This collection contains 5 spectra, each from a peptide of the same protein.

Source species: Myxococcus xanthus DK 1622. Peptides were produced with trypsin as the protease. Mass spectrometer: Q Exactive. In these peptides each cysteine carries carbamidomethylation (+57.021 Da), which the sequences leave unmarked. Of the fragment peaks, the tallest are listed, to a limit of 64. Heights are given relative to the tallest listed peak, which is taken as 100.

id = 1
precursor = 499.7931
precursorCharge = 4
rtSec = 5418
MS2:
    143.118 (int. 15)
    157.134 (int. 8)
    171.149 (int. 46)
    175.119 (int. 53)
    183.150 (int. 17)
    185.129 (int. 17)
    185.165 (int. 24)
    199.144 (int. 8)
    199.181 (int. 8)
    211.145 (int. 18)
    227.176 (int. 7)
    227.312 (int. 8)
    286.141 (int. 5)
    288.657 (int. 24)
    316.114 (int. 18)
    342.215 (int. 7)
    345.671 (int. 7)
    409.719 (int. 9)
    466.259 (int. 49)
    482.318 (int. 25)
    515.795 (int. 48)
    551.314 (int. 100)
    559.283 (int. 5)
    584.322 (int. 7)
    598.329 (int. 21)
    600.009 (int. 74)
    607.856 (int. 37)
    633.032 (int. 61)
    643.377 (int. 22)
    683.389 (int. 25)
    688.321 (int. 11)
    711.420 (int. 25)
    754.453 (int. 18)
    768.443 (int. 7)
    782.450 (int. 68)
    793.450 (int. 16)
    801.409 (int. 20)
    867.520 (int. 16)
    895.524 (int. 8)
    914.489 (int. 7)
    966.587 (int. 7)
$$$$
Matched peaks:
mz,ion
157.134,int LA-CO
171.149,a2
175.119,y1
185.129,int LA
199.144,b2
199.181,int II-CO
227.176,int II
288.657,y4++
409.719,y6++
466.259,y7++
515.795,y8++
551.314,y9++
559.283,y4-NH3
598.329,b6
600.009,y16+++
607.856,y10++
633.032,y17+++
643.377,y11++
688.321,y5-NH3
711.420,b7
754.453,a8
782.450,b8
801.409,y6-NH3
895.524,b9
914.489,y7-NH3
966.587,b10
Rank 1: VVGRGELALAVIIENMRR
Probability: 0.99

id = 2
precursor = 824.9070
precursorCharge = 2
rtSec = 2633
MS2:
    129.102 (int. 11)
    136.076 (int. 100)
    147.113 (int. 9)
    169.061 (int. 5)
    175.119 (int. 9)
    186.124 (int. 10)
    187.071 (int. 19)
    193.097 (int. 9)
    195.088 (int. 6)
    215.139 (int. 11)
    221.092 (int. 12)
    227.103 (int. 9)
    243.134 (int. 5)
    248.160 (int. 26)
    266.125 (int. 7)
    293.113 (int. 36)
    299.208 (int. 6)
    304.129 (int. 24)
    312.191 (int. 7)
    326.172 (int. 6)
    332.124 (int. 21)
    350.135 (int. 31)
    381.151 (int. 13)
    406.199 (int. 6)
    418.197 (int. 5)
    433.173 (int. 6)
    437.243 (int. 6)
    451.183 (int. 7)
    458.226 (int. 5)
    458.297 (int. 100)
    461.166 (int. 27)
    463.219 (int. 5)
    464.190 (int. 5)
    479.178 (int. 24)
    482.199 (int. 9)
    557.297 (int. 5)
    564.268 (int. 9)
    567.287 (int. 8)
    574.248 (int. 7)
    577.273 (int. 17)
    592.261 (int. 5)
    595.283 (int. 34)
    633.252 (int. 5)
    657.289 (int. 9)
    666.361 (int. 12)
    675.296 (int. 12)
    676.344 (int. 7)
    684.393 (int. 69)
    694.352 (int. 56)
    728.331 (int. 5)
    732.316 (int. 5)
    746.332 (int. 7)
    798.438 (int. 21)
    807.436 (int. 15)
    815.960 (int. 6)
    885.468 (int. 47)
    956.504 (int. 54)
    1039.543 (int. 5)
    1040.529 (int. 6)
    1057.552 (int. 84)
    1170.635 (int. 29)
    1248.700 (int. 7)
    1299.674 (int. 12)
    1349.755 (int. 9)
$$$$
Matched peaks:
mz,ion
129.102,y1-H2O
136.076,Y immonium
147.113,y1
169.061,b2-H2O
187.071,b2
193.097,int GY-CO
215.139,int LT
221.092,int GY
227.103,int PE
243.134,int EL
248.160,y2
293.113,int YE
312.191,int PIT
332.124,b3-H2O
350.135,b3
406.199,int YEL
451.183,a4
458.297,y4
461.166,b4-H2O
463.219,int GYEL
479.178,b4
564.268,a5
574.248,b5-H2O
592.261,b5
675.296,b6-H2O
684.393,y6
746.332,b7-H2O
798.438,y7
885.468,y8
956.504,y9
1039.543,y10-H2O
1040.529,y10-NH3
1057.552,y10
1170.635,y11
1299.674,y12
Rank 1: EGYELTASNPEPITK
Probability: 0.99

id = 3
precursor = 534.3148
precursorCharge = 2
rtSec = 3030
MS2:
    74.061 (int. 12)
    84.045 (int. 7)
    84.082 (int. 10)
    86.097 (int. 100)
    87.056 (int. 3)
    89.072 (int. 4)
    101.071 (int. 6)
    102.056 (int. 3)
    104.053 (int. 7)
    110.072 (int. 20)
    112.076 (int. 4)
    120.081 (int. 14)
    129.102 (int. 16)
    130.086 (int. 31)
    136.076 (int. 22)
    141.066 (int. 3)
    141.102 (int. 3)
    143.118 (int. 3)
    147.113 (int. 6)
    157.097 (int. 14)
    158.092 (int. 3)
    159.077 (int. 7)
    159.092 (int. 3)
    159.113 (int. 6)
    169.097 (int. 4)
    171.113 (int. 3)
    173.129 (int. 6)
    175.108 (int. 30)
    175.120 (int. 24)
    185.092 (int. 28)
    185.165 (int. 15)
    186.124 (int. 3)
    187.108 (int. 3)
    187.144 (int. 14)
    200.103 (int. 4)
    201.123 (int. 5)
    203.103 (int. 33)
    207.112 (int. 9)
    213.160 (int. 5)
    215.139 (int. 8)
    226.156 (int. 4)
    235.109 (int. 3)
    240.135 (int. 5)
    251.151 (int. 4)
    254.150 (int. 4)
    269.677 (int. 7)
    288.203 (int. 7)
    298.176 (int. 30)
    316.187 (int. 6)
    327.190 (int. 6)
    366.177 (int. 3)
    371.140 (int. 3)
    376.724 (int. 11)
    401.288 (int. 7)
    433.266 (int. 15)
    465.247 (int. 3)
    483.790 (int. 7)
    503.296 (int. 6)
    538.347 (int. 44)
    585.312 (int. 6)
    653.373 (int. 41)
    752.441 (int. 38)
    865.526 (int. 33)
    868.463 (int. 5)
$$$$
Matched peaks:
mz,ion
74.061,a1
86.097,L/I immonium
110.072,H immonium
158.092,y1-NH3
175.108,a2
175.120,y1
185.092,b2-H2O
185.165,int LV-CO
187.144,int TL-CO
203.103,b2
213.160,int LV
215.139,int TL
251.151,int HL
269.677,y4++
288.203,y2
298.176,b3-H2O
316.187,b3
327.190,y5++
366.177,int DHL
376.724,y6++
401.288,y3
433.266,y7++
465.247,int LVDH
483.790,y8++
538.347,y4
653.373,y5
752.441,y6
865.526,y7
Rank 1: TTLVDHLLR
Probability: 0.99

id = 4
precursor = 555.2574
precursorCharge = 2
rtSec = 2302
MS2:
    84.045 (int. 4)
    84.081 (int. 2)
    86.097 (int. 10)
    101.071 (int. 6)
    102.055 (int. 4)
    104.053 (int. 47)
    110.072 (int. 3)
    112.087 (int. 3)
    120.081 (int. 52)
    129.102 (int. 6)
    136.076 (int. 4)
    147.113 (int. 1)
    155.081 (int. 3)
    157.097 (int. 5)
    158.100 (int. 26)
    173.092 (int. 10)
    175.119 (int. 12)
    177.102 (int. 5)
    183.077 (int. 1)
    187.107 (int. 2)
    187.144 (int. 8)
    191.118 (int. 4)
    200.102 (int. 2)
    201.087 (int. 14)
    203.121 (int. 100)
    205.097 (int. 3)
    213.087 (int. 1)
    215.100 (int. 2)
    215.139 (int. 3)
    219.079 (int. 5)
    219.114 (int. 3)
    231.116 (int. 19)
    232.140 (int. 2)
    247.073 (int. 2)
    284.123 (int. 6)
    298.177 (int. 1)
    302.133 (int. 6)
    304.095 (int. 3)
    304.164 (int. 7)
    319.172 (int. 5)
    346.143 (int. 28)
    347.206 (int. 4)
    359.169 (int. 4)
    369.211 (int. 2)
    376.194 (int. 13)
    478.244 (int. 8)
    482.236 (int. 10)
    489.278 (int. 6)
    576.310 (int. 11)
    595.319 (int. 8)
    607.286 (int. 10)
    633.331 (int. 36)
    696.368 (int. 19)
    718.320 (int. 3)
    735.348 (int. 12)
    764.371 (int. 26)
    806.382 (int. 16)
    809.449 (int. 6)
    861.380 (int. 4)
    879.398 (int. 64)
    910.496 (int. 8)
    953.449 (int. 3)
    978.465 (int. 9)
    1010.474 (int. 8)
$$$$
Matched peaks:
mz,ion
86.097,L/I immonium
104.053,M immonium
112.087,R-NH3 immonium
175.119,y1
187.107,int VD-CO
203.121,a2
215.100,int VD
219.079,int DM-CO
231.116,b2
232.140,y2
247.073,int DM
304.095,int DMG
319.172,y3
346.143,b3
359.169,y4-NH3
376.194,y4
489.278,y5
576.310,y6
633.331,y7
764.371,y8
861.380,y9-H2O
879.398,y9
978.465,y10
Rank 1: MVDMGSLGSGR
Probability: 0.99
Further peaks fit a co-eluting peptide: VGFAQEMTAR, charge 2, m/z 555.27; its peaks: b2 157.097, b3 304.164, y3 347.206, y4 478.244, y5 607.286, y6 735.348, y7 806.382, y8 953.449, y9 1010.474

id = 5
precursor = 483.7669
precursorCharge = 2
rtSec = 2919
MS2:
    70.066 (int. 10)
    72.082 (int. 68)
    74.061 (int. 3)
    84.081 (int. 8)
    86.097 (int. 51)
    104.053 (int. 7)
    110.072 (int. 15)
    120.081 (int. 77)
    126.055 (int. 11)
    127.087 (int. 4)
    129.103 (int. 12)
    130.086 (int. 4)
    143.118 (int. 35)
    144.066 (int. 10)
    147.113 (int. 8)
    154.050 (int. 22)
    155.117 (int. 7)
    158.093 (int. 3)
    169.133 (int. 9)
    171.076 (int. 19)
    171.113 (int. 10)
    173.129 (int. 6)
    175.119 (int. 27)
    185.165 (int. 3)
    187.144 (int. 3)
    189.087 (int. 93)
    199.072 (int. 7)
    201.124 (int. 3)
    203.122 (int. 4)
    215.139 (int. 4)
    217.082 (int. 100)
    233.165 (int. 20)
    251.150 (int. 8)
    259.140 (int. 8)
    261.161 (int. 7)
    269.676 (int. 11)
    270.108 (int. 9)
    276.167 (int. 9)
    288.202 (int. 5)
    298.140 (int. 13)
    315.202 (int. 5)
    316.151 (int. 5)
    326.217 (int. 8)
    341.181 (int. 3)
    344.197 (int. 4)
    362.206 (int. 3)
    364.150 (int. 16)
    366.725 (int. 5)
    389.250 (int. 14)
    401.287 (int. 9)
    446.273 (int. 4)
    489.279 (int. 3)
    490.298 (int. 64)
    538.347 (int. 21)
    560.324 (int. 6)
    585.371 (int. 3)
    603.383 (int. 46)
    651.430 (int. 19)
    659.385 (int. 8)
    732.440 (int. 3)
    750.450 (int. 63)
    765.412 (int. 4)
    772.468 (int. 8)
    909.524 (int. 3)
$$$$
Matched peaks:
mz,ion
74.061,T immonium
86.097,L/I immonium
120.081,F immonium
158.093,y1-NH3
175.119,y1
187.144,int LT-CO
189.087,a2
199.072,b2-H2O
215.139,int LT
217.082,b2
233.165,int FL-CO
259.140,y2-NH3
261.161,int FL
276.167,y2
344.197,int FLT-H2O
362.206,int FLT
364.150,b3
366.725,y6-H2O++
389.250,y3
490.298,y4
585.371,y5-H2O
603.383,y5
732.440,y6-H2O
750.450,y6
Rank 1: SEFLTITR
Probability: 0.99
Further peaks fit a co-eluting peptide: DTVLHILR, charge 2, m/z 483.79; its peaks: y2 288.202, b3 316.151, y3 401.287, y4 538.347, y5 651.430

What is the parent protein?
Large ribosomal subunit assembly factor BipA (typA, Q1D6Z7).

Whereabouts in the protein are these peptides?
TTLVDHLLR (21-29), VVGRGELALAVIIENMRR (360-377), EGYELTASNPEPITK (378-392), MVDMGSLGSGR (428-438), SEFLTITR (455-462).

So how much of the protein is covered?
They cover 10% of the protein, 61 of its 615 residues.